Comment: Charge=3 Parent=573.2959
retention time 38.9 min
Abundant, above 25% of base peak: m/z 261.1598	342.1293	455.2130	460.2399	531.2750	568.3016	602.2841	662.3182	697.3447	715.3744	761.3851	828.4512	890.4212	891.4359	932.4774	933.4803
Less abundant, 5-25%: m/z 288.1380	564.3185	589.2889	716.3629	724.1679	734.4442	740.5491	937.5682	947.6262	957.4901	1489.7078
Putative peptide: IFPDELIEVMASEPK
Confidence in the match: firm
Modifications: none; Elemental formula: C78H124N16O25S; Calculated mass: 1716.8644 Da; Share of listed intensity explained: 73%; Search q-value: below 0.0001; Protein match: Ribosomal protein uS12 methylthiotransferase RimO (rimO, Q1DC90); Position in protein: 241-255; Residues the ladder does not order: I1-F2, P3-E5, S12-K15
Annotation: 261.1598 [b2] | 342.1293 [internal PDE] | 455.2130 [internal PDEL] | 460.2399 [y4] | 531.2750 [y5] | 568.3016 [internal PDELI] | 602.2841 [b5] | 662.3182 [y6] | 697.3447 [internal PDELIE] | 715.3744 [b6] | 761.3851 [y7] | 828.4512 [b7] | 890.4212 [y8] | 957.4901 [b8]

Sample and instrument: This sample is of Myxococcus xanthus DK 1622 origin. The sample: strain: DK1622 background; material: cells. The protease here was trypsin. How were the spectra acquired? On Orbitrap Exploris 480, using HCD.